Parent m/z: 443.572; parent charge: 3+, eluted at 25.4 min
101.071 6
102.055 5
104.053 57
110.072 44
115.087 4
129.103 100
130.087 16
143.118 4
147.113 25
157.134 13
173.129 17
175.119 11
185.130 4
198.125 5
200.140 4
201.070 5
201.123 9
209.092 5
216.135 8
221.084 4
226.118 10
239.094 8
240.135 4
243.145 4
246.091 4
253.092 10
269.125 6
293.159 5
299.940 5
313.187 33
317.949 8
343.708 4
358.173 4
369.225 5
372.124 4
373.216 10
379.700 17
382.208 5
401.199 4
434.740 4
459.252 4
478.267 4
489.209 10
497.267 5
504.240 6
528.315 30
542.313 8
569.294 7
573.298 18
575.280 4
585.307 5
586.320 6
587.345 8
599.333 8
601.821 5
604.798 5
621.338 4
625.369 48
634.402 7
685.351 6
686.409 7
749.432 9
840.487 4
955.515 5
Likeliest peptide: MNKDSKPPGNLK
Conf.: confident
Close rivals: none close
Modified residues: none
Theoretical neutral mass: 1327.6918 Da
Backbone bonds with an ion: 8 of 11
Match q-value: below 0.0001
Source protein: DNA-dependent protein kinase catalytic subunit (PRKDC, P78527)
Residues the ladder does not order: S5-K6, G9-L11
Assignments: 104.053 (M immonium), 129.103 (y1-H2O), 130.087 (y1-NH3), 147.113 (y1), 216.135 (y4²⁺), 246.091 (b2), 269.125 (int. PGN), 313.187 (y6²⁺), 358.173 (int. NKD), 382.208 (int. PGNL), 401.199 (b7²⁺), 478.267 (y9²⁺), 489.209 (b4), 528.315 (y5), 542.313 (y10²⁺), 599.333 (y11²⁺), 625.369 (y6), 840.487 (y8), 955.515 (y9)

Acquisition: The study covers Homo sapiens and Mus musculus. Protease: trypsin. The instrument in this experiment was Q Exactive.